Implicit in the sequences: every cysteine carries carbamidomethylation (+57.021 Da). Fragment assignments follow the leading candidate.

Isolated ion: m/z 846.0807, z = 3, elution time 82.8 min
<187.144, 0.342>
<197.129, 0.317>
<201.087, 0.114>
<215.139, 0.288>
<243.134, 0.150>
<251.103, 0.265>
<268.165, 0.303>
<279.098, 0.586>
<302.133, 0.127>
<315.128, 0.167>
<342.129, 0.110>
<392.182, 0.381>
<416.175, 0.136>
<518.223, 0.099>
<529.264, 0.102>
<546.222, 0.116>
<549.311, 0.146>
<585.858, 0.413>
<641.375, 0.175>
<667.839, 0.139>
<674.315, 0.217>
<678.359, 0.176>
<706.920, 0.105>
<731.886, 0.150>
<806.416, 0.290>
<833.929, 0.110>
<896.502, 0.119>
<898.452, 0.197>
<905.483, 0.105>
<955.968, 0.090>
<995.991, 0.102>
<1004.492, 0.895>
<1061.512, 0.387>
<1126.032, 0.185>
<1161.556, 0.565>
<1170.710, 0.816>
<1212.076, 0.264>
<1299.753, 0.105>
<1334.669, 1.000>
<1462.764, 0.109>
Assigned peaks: 549.311 [y4]; 678.359 [y5]; 806.416 [y6]; 905.483 [y7]; 1334.669 [y12]; 667.839 [y12++]; 1462.764 [y13]; 731.886 [y13++]; 833.929 [y15++]; 898.452 [y16++]; 955.968 [y17++]; 1004.492 [y18++]; 1061.512 [y19++]; 1126.032 [y20++]; 1161.556 [y21++]; 1212.076 [y22++]; 215.139 [b2]; 529.264 [b5]; 197.129 [b2-H2O]; 268.165 [b3-H2O]; 187.144 [a2]; 201.087 [internal AE]; 243.134 [internal EL]; 302.133 [internal TAE]; 315.128 [internal AEN]; 342.129 [internal PDE]; 416.175 [internal TAEN]; 546.222 [internal PDEGF]; 674.315 [internal PDEGFK]
Rank 1: ITAENPDEGFKPSSGTVQELNFR (prob. 99%)
Modified residues: none
Mass error: -1.5 ppm
Matched intensity: 70%
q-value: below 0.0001
Taxon: Nematostella vectensis
Neutral mass: 2535.220 Da
Order not shown by the fragments: G9-F10, P12-T16, L20-R23

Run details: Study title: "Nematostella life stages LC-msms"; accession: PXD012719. The sample material stems from Nematostella vectensis. Digestion protease: trypsin. Note that the data were acquired on Q Exactive with HCD fragmentation.